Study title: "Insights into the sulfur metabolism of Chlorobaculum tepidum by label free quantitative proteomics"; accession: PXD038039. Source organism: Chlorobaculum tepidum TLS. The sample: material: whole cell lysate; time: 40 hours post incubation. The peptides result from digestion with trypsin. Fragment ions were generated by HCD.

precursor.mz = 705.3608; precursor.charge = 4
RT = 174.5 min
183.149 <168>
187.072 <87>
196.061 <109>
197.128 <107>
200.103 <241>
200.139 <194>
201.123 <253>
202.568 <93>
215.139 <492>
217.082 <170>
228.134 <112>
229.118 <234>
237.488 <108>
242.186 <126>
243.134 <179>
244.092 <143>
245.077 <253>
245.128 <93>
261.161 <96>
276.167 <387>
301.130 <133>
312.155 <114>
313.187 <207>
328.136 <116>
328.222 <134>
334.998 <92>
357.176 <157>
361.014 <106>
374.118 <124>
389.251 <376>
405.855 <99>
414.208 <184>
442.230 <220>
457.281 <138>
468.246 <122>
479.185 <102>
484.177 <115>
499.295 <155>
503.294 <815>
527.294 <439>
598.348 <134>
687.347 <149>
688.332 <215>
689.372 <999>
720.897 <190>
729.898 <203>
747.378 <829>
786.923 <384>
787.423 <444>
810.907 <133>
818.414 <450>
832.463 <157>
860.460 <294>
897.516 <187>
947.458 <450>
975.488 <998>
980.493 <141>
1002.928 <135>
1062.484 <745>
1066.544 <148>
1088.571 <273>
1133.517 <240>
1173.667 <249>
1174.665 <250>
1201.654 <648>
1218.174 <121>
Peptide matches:
1. RAGELYGLDILKENLADEEWNITR (probable, 90%)
Modified residues: none; Precursor mass error: -5.5 ppm; Intensity explained: 77%; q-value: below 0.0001; From protein: Prephenate dehydratase (pheA, Q8KBW6); Position in protein: 149-172; Species: Chlorobaculum tepidum; Measured neutral mass: 2817.414 Da
Ion assignments: int GE at 187.072, int IT-H2O at 197.128, int NL-CO at 200.139, int LD-CO at 201.123, int IT at 215.139, int DE-CO at 217.082, int NL at 228.134, int LD at 229.118, int LK at 242.186, int EL at 243.134, int EN at 244.092, int DE at 245.077, y2 at 276.167, int WN at 301.130, int ENL at 357.176, int DEE at 374.118, y3 at 389.251, b4 at 414.208, a5 at 499.295, y4 at 503.294, b5 at 527.294, y5 at 689.372, b13-H2O++ at 720.897, b13++ at 729.898, b7 at 747.378, b14++ at 786.923, b14++ iso1 at 787.423, y6 at 818.414, a8 at 832.463, b8 at 860.460, y7 at 947.458, b9 at 975.488, y8 at 1062.484, b10 at 1088.571, y9 at 1133.517, a11 at 1173.667, a11 iso1 at 1174.665, b11 at 1201.654